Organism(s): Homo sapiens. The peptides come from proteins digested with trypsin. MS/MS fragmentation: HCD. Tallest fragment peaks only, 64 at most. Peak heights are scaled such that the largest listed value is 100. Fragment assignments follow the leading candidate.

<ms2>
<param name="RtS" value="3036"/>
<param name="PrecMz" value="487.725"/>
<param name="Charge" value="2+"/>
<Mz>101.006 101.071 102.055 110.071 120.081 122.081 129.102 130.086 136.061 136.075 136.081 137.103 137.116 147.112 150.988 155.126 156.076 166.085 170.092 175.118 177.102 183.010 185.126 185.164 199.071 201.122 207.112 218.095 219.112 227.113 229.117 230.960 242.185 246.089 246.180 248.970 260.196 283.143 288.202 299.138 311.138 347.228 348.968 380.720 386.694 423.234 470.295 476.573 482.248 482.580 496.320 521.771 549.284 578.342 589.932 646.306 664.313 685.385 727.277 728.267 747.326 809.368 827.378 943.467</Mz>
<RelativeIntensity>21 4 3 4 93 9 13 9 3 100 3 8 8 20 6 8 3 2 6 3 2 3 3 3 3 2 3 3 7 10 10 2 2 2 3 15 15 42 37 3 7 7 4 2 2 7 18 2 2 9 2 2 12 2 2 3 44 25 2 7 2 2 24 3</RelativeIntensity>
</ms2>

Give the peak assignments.
y1 +K = 147.112 | y2 +V = 246.180 | y3 +T = 347.228 | y5 +SN(deam) = 549.284 | y6 +D = 664.313 | y7 +Y = 827.378 | b2 +FY = 311.138 | y1-H2O = 129.102 | y1-NH3 = 130.086 | y6-H2O = 646.306 | y7-H2O = 809.368 | a2 = 283.143 | int. TV = 201.122 | imm(F) = 120.081 | imm(Y) = 136.075

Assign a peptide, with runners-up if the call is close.
FYDSN(deam)TVK (0.99)